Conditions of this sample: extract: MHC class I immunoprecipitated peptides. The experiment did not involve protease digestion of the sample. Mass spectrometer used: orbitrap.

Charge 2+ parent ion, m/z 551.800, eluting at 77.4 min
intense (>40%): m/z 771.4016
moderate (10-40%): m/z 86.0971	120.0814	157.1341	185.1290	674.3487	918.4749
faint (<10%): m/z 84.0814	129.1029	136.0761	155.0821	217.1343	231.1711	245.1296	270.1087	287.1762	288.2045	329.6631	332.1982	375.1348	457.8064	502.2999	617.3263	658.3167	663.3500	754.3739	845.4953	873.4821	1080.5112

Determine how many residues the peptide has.
Residue count: 10.

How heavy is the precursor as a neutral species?
1101.585 Da, found by subtracting 1.00728 from the m/z and multiplying the difference by 2.

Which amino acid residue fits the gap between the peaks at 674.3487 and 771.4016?
Observed 97.0529, residue mass 97.0528, matched to proline (P).

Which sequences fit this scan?
1. ALFPGDVDRL [confident]

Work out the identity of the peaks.
288.20 (y2), 502.30 (y4), 617.33 (y5), 674.35 (y6), 771.40 (y7), 918.47 (y8), 185.13 (b2), 332.20 (b3), 754.37 (y7-NH3), 157.13 (a2), 155.08 (internal PG), 217.13 (internal FP-CO), 245.13 (internal FP), 270.11 (internal PGD), 86.10 (immonium L/I), 120.08 (immonium F)